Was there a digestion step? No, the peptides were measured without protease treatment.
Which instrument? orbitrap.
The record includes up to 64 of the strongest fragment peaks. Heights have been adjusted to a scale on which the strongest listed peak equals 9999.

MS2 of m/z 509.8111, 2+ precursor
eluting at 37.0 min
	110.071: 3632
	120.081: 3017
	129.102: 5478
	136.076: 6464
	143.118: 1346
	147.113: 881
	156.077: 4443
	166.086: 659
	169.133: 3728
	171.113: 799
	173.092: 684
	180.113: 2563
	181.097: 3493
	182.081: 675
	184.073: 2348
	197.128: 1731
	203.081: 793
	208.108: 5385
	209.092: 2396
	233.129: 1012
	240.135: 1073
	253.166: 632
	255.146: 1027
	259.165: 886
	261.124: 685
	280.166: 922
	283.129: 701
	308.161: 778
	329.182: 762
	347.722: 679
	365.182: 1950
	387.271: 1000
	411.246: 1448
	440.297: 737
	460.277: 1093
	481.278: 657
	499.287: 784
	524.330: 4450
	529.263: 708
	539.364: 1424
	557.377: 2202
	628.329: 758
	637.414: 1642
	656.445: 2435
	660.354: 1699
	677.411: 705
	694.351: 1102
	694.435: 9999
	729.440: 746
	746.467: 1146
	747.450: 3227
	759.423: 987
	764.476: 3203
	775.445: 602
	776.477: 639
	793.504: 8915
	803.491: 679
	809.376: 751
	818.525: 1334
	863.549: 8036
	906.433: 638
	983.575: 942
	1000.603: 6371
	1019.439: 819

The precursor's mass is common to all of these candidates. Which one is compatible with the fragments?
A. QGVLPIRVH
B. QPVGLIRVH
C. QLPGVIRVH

Selected: B, QPVGLIRVH.

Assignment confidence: 99%
Matched peaks: 156.077 [y1]; 255.146 [y2]; 411.246 [y3]; 524.330 [y4]; 637.414 [y5]; 694.435 [y6]; 347.722 [y6²⁺]; 793.504 [y7]; 764.476 [b7]; 863.549 [b8]; 677.411 [y6-NH3]; 776.477 [y7-NH3]; 208.108 [b2-H2O]; 209.092 [b2-NH3]; 308.161 [b3-NH3]; 365.182 [b4-NH3]; 746.467 [b7-H2O]; 747.450 [b7-NH3]; 143.118 [internal GL-CO]; 169.133 [internal PV-CO]; 171.113 [internal GL]; 197.128 [internal PV]; 440.297 [internal GLIR]; 110.071 [Imm-H]